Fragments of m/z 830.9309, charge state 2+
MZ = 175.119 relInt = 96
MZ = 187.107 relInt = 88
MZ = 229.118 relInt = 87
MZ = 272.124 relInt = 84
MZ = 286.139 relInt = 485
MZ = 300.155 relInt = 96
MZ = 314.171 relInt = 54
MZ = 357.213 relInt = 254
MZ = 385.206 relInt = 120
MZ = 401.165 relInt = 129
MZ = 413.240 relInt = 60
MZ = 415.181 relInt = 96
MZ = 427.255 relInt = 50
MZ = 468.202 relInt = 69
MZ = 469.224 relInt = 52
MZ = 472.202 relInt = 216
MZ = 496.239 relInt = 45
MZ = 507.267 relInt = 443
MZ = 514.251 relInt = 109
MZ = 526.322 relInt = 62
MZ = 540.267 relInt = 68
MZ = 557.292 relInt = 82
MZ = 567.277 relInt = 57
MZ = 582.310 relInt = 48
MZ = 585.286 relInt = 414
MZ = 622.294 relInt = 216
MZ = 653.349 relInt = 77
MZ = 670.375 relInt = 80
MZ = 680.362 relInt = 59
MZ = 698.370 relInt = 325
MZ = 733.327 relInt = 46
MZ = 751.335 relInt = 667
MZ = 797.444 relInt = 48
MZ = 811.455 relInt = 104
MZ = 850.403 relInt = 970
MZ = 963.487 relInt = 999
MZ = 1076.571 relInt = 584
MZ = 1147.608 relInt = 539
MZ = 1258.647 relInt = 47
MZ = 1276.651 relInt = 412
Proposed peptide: IGDVEALLVEDGFQR
Estimated confidence: 0.99
Modifications: none; Calculated mass: 1659.8468 Da; Share of listed intensity explained: 91%; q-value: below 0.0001; Observed mass: 1659.847 Da; Residues whose order the peaks leave open: I1-D3, G12-Q14
Peak annotations:
963.487: y8
850.403: y7
751.335: y6
1076.571: y9
1147.608: y10
286.139: b3
507.267: y4
585.286: b6
1276.651: y11
698.370: b7
357.213: a4
622.294: y5
401.165: GDVE internal
385.206: b4
514.251: b5
811.455: b8
300.155: VEA internal
175.119: y1
415.181: DVEA internal
229.118: VE internal
272.124: GDV internal
557.292: a6
670.375: a7
413.240: VEAL internal
680.362: b7-H2O
567.277: b6-H2O
314.171: EAL internal
427.255: EALL internal
1258.647: y11-H2O
733.327: y6-H2O
496.239: b5-H2O

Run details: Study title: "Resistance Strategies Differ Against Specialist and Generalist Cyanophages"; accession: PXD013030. Sample details: organism: Synechococcus; treatment: cyanophage infection. enzyme=trypsin. Setup: Q Exactive, HCD.